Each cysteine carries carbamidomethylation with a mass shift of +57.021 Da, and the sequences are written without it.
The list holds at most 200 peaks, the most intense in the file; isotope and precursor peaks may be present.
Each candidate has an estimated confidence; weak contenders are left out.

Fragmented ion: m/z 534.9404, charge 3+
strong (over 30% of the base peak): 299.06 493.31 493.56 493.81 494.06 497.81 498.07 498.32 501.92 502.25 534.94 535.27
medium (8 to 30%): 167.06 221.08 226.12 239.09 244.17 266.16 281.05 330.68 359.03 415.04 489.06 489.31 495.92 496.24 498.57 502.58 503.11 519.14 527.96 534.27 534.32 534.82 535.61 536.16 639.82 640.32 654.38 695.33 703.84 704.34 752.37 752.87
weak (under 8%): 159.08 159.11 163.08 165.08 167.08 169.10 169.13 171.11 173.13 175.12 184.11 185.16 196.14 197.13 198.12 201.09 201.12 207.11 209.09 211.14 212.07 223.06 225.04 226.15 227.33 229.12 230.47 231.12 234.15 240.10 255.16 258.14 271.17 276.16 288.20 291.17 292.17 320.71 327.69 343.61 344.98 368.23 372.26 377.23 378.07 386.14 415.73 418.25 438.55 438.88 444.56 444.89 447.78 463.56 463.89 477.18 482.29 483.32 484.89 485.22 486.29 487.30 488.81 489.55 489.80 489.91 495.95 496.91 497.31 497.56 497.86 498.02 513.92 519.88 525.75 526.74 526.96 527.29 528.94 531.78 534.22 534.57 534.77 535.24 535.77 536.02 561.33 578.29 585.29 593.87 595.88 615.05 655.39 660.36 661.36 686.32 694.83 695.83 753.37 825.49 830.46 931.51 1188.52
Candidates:
* VPQTDMTFRHVGSK 90%
Modifications: none
Matched intensity: 31%
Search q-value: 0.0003
Observed mass: 1601.799 Da
Assignments: 234.15 y2, 291.17 y3, 830.46 y7, 415.73 y7^2, 931.51 y8, 531.78 y9^2, 639.82 y11^2, 703.84 y12^2, 752.37 y13^2, 501.92 y13^3, 197.13 b2, 694.83 y12-H2O^2, 695.33 y12-NH3^2, 169.13 a2, 528.94 parent-H2O^3, 534.94 parent^3, 292.17 y3 M+1, 502.25 y13^3 M+1, 502.58 y13^3 M+2, 535.27 parent^3 M+1, 535.61 parent^3 M+2, 640.32 y11^2 M+1, 695.83 y12-NH3^2 M+1, 704.34 y12^2 M+1, 752.87 y13^2 M+1

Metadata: Recorded for this sample: material: plasma. For digestion, trypsin was used. Fragmentation method: HCD.